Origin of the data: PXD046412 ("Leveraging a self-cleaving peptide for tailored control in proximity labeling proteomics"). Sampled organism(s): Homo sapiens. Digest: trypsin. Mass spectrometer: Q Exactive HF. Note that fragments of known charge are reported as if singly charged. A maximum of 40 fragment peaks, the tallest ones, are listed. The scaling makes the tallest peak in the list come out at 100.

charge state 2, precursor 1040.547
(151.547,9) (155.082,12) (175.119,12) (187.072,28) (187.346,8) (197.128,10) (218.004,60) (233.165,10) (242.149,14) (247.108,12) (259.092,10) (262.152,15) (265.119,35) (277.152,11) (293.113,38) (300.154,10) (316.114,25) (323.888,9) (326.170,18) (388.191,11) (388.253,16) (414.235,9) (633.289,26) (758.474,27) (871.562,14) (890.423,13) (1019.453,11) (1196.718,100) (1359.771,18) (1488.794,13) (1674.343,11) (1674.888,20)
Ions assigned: 187.072 is internal GE; 242.149 is internal LGA; 259.092 is internal EE; 265.119 is a2; 277.152 is internal YL; 293.113 is b2; 300.154 is internal LGE; 316.114 is internal GEE; 326.170 is internal PEV; 388.191 is b3-H2O; 388.253 is y4; 758.474 is y8; 871.562 is y9; 1196.718 is y12; 1359.771 is y13; 1674.888 is y16
Matches:
  EYLGEEYPEVLGSILGALK - 90%
Modifications: none
Monoisotopic mass: 2079.0776 Da
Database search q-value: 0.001
Source protein: Splicing factor 3B subunit 1 (SF3B1, O75533)
Protein positions: 980-998
Organism: Homo sapiens
Termini: one end was not made by the enzyme